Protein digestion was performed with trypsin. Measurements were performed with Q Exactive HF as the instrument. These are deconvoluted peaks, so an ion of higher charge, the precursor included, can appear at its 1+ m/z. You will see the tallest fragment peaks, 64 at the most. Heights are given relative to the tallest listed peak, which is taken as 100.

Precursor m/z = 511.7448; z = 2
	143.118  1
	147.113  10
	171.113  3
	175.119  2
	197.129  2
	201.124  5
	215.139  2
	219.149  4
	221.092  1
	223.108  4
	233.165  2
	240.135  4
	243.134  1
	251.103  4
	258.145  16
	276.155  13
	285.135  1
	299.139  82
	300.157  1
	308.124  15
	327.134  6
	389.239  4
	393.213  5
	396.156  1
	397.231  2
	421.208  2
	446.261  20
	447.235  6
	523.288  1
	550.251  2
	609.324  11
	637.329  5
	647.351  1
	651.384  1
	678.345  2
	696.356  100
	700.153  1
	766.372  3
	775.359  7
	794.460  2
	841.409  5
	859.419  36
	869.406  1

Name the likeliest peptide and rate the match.
YYSYGLEK
Posterior probability: 0.99

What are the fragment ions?
- 143.118: GL-CO internal
- 147.113: y1
- 171.113: GL internal
- 215.139: LE-CO internal
- 221.092: YG internal
- 223.108: YS-CO internal
- 243.134: LE internal
- 251.103: YS internal
- 258.145: y2-H2O
- 276.155: y2
- 299.139: a2
- 300.157: GLE internal
- 308.124: SYG internal
- 327.134: b2
- 389.239: y3
- 396.156: b3-H2O
- 421.208: y7-H2O++
- 446.261: y4
- 609.324: y5
- 678.345: y6-H2O
- 696.356: y6
- 841.409: y7-H2O
- 859.419: y7

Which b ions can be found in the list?
b2.

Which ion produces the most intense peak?
The ion at m/z 696.356 is y6, corresponding to the last 6 residues (SYGLEK), charge 1+.